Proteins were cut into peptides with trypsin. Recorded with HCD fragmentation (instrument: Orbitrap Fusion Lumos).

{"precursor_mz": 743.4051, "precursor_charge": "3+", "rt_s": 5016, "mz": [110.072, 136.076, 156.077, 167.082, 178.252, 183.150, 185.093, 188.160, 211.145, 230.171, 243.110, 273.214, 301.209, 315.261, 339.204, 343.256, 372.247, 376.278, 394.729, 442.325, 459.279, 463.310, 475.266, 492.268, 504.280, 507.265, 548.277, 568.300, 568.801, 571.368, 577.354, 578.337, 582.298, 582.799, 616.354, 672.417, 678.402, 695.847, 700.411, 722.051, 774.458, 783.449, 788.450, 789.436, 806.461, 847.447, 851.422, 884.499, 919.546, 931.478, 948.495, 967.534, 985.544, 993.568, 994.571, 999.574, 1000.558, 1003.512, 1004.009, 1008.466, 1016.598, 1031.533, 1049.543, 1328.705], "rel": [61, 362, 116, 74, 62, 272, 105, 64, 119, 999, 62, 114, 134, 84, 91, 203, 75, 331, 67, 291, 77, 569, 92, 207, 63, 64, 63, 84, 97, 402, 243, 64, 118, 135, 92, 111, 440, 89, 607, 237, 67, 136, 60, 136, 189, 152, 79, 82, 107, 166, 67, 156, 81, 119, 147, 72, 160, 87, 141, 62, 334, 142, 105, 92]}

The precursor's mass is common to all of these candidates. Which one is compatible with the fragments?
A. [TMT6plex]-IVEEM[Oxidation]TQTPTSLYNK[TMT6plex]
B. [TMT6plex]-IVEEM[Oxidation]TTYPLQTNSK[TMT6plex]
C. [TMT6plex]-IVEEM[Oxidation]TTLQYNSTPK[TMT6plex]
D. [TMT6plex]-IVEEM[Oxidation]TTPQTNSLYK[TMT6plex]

Result: B, [TMT6plex]-IVEEM[Oxidation]TTYPLQTNSK[TMT6plex]. Matched b and y ions by option: 7 for A, 14 for B, 8 for C and 8 for D.

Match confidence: 99%
Explained peaks: 230.171 = whole tag, 700.411 = b4+, 463.310 = y2+, 678.402 = y4+, 571.368 = b3+, 136.076 = Imm-Y, 1016.598 = y7+, 376.278 = y1+, 442.325 = b2+, 183.150 = internal-PL-CO, 577.354 = y3+, 343.256 = b1+, 806.461 = y5+, 847.447 = b5+, 1031.533 = b7-H2O+, 789.436 = y5-NH3+, 783.449 = b5-CH4SO+, 211.145 = internal-PL, 672.417 = a4+, 919.546 = y6+, 1049.543 = b7+, 339.204 = internal-PLQ, 315.261 = a1+, 884.499 = b6-CH4SO+, 985.544 = b7-CH4SO+, 999.574 = y7-NH3+, 948.495 = b6+, 394.729 = y5-H2O++, 788.450 = y5-H2O+